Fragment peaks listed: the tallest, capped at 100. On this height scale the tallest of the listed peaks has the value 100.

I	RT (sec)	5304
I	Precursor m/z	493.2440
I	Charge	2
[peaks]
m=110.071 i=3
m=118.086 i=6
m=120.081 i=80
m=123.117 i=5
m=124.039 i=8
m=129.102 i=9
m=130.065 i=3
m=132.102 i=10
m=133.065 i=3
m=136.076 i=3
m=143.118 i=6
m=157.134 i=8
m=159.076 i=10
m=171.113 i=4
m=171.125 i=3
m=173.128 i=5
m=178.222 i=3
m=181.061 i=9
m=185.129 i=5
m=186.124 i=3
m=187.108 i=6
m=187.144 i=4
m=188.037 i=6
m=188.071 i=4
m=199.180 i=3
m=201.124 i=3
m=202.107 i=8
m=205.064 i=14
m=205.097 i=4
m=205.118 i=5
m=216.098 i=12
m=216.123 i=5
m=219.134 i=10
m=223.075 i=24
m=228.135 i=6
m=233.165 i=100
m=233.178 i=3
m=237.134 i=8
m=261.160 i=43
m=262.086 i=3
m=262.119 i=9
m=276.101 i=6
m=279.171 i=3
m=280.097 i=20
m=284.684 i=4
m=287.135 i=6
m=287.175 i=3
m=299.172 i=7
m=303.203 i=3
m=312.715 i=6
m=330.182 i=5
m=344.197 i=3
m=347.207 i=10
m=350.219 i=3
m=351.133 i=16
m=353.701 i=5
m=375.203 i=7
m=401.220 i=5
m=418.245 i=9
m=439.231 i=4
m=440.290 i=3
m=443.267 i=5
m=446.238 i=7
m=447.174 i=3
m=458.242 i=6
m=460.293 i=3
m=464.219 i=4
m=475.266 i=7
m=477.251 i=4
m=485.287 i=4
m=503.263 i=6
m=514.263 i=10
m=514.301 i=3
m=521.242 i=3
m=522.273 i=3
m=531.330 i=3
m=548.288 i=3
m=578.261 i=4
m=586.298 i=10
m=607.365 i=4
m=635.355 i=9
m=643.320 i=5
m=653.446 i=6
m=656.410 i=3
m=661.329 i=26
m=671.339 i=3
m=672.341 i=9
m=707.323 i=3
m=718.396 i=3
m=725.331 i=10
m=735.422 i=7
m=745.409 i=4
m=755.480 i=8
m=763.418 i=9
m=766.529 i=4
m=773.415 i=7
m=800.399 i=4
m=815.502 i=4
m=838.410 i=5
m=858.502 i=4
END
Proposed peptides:
  FLFGGLAGM(+15.99)G: 99%
Mods: oxidation on M9
Molecular formula: C46H68N10O12S
Theoretical neutral mass: 984.4739 Da
Precursor mass error: -0.4 ppm
Explained intensity: 59%
Taxon: Homo sapiens
Measured neutral mass: 984.473 Da
Order not shown by the fragments: M9-G10
Peaks accounted for:
120.08 → F immonium
143.12 → internal GL-CO
157.13 → internal LA-CO
159.08 → y2-CH4SO
171.11 → internal GL
185.13 → internal LA
205.06 → y2-H2O
205.10 → internal FG
216.10 → y3-CH4SO
223.08 → y2
228.14 → internal GGL
233.17 → a2
261.16 → b2
262.09 → y3-H2O
262.12 → internal FGG
276.10 → internal AGM(+15.99)
280.10 → y3
287.14 → y4-CH4SO
299.17 → internal GGLA
351.13 → y4
375.20 → internal LFGG
464.22 → y5
514.26 → y7-CH4SO
521.24 → y6
522.27 → b5
578.26 → y7
607.37 → a6
635.36 → b6
661.33 → y8-CH4SO
725.33 → y8
735.42 → a8
745.41 → b8-H2O
763.42 → b8
838.41 → y9

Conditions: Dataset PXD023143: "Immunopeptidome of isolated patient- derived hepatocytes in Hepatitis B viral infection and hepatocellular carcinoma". organism=Homo sapiens. Experimental condition: extract: HLA-I bound peptides (immunoprecipitation). Which protease was used? None; the peptides were measured undigested. Spectra from Orbitrap Fusion Lumos, fragmentation method HCD.